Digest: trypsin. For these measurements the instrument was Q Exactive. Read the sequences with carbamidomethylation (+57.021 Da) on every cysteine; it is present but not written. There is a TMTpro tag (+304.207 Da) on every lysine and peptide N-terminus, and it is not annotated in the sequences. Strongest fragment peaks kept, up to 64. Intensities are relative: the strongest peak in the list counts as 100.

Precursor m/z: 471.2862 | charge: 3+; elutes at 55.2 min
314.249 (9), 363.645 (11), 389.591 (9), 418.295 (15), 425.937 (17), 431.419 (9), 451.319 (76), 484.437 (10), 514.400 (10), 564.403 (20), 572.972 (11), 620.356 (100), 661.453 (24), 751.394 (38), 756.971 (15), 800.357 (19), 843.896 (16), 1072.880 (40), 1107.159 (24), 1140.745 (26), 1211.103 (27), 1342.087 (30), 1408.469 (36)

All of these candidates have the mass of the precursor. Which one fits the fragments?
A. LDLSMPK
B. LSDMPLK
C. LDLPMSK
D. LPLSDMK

B, peptide LSDMPLK.

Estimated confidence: 0.98
Peaks accounted for: 418.295 = b1, 451.319 = y1, 564.403 = y2, 620.356 = b3, 661.453 = y3, 751.394 = b4